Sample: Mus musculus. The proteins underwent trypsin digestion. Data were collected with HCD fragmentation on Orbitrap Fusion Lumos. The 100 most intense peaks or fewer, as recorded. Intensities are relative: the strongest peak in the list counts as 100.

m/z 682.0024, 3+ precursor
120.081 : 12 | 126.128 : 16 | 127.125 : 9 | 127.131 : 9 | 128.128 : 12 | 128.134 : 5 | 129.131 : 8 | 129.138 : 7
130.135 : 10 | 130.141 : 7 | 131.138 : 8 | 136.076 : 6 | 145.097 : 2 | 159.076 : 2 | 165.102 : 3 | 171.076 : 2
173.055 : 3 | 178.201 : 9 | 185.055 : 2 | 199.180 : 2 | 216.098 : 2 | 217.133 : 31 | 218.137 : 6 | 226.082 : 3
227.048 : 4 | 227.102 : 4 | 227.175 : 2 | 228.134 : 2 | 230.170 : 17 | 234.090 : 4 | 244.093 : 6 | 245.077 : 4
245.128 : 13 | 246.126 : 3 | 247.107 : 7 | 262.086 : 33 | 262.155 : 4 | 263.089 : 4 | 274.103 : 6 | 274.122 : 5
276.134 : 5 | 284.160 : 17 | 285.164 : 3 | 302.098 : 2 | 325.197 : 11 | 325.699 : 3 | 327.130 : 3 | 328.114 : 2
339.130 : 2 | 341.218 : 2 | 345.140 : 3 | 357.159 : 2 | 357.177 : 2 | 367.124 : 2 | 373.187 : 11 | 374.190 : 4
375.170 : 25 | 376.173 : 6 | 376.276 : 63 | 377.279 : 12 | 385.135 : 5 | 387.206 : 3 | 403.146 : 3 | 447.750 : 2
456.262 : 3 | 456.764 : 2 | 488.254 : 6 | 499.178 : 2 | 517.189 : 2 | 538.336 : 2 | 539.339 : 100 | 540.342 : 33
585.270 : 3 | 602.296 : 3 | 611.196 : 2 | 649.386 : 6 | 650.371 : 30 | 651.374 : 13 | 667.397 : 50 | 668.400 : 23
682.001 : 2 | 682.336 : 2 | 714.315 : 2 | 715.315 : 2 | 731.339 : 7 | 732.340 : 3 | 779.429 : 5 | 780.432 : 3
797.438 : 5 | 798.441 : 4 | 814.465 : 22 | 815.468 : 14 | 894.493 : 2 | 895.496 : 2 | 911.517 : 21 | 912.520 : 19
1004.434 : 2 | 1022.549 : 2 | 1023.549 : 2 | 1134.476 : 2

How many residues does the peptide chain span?
Length: 15 residues.

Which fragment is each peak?
376.276 is y1 +K[+229.1629], 539.339 is y2 +Y, 667.397 is y3 +Q, 814.465 is y4 +F, 911.517 is y5 +P, 456.262 is y5^2+, 262.086 is b2 +TC[+57.0215], 375.170 is b3 +L, 488.254 is b4 +L, 602.296 is b5 +N, 731.339 is b6 +E, 1004.434 is b9 +TGD, 649.386 is y3-H2O, 650.371 is y3-NH3, 797.438 is y4-NH3, 894.493 is y5-NH3, 447.750 is y5-NH3^2+, 1022.549 is y6-H2O, 357.159 is b3-H2O, 585.270 is b5-NH3, 714.315 is b6-NH3, 234.090 is a2, 682.001 is p^3+, 159.076 is internal TG, 173.055 is internal GD, 199.180 is internal LL-CO, 216.098 is internal NE-CO, 217.133 is internal PF-CO, 226.082 is internal NE-H2O, 227.102 is internal EP, 227.175 is internal LL, 228.134 is internal LN, 244.093 is internal NE, 245.077 is internal DE, 245.128 is internal PF, 246.126 is internal C[+57.0215]L-CO, 274.103 is internal TGD, 274.122 is internal C[+57.0215]L, 276.134 is internal FQ, 302.098 is internal GDE, 327.130 is internal NET-H2O, 341.218 is internal LLN, 345.140 is internal NET, 357.177 is internal LNE, 373.187 is internal PFQ, 387.206 is internal C[+57.0215]LL, 403.146 is internal ETGD, 120.081 is F immonium, 136.076 is Y immonium, 230.170 is tag ion, 126.128 is tag reporter, 127.125 is tag reporter, 127.131 is tag reporter, 128.128 is tag reporter, 128.134 is tag reporter, 129.131 is tag reporter, 129.138 is tag reporter, 130.135 is tag reporter, 130.141 is tag reporter, 131.138 is tag reporter, 218.137 is internal PF-CO 13C, 263.089 is b2 13C, 374.190 is internal PFQ 13C, 376.173 is b3 13C, 377.279 is y1 13C, 456.764 is y5^2+ 13C, 540.342 is y2 13C, 651.374 is y3-NH3 13C, 668.400 is y3 13C, 682.336 is p^3+ 13C, 715.315 is b6-NH3 13C, 732.340 is b6 13C, 798.441 is y4-NH3 13C, 815.468 is y4 13C, 895.496 is y5-NH3 13C, 912.520 is y5 13C, 1023.549 is y6-H2O 13C

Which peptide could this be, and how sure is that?
TC[+57.0215]LLNETGDEPFQYK[+229.1629] [almost certain, 99%]

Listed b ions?
b2, b3, b4, b5, b6 and b9.

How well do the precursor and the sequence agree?
Error in ppm: +1.6 (calculated m/z 682.0013).